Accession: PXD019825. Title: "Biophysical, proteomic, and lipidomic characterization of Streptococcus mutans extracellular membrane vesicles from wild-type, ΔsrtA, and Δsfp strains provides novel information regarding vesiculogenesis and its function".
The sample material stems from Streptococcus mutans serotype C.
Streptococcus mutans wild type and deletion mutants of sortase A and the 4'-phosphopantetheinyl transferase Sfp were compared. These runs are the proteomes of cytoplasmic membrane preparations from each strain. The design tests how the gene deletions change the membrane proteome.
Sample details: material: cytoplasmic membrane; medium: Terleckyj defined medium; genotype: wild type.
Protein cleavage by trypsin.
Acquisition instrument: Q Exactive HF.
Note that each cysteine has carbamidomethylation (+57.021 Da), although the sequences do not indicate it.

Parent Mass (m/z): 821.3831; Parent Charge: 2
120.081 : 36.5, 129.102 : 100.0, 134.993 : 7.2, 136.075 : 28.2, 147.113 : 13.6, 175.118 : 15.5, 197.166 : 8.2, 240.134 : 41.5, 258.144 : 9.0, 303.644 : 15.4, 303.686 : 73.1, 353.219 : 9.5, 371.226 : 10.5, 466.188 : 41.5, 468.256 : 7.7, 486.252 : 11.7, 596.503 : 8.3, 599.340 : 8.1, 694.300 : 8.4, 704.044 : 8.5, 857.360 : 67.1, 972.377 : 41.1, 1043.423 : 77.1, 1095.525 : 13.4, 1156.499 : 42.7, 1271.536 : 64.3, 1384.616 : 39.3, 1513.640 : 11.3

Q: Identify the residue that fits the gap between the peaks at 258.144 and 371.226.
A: The spacing of 113.082 matches leucine or isoleucine (L/I), whose residue mass is 113.084.

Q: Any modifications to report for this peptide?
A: None.

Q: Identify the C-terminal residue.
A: R (arginine).

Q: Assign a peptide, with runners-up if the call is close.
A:
  KEIDLADYLDMCR (confident)

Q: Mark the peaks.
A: 175.118 y1; 466.188 y3; 694.300 y5; 857.360 y6; 972.377 y7; 1043.423 y8; 1156.499 y9; 1271.536 y10; 1384.616 y11; 1513.640 y12; 258.144 b2; 371.226 b3; 486.252 b4; 599.340 b5; 240.134 b2-H2O; 353.219 b3-H2O; 136.075 Y immonium

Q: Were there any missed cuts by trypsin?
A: The number of missed sites is 1: after K1.

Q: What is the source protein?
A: Isoleucine--tRNA ligase (ileS, Q8DVD3), residues 113 to 125.